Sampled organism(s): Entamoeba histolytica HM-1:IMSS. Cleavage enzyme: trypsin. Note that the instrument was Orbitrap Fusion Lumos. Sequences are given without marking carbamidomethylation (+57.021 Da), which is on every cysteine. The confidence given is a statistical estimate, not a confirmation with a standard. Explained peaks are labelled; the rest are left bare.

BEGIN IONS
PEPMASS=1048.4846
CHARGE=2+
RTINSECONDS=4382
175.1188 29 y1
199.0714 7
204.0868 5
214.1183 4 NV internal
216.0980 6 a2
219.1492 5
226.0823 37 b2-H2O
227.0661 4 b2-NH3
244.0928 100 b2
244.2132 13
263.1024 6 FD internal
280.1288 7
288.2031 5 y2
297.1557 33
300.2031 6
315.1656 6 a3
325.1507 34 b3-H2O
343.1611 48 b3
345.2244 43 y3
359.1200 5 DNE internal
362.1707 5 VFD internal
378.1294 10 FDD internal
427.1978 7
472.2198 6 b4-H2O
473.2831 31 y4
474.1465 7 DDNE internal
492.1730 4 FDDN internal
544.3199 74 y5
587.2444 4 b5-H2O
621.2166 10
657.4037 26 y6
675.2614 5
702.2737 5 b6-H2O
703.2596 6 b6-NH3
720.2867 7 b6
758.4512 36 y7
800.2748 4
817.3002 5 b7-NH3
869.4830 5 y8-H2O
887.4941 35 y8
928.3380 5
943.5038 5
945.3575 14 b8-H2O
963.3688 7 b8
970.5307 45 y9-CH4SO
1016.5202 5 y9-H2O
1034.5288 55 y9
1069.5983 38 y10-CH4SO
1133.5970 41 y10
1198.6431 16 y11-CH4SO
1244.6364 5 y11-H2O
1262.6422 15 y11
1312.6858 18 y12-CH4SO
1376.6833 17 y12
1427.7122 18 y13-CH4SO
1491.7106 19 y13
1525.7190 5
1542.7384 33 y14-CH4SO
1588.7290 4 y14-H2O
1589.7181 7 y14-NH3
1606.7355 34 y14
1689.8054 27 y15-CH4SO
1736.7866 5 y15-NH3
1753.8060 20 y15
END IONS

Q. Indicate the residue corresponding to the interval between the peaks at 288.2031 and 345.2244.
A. The gap is 57.0213, which matches glycine (G), residue mass 57.0215.

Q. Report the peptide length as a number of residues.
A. 18 residues in total.

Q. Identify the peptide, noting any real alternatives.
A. ENVFDDNEVM[Oxidation]ETIAQGIR (99%)

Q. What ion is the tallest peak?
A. The ion b2 accounts for m/z 244.0928: the first 2 residues (EN), charge 1+.

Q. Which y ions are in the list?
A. y1, y2, y3, y4, y5, y6, y7, y8, y9, y10, y11, y12, y13, y14 and y15.

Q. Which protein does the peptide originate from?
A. Cortexillin, putative (EHI_191900, C4M741), residues 227 to 244.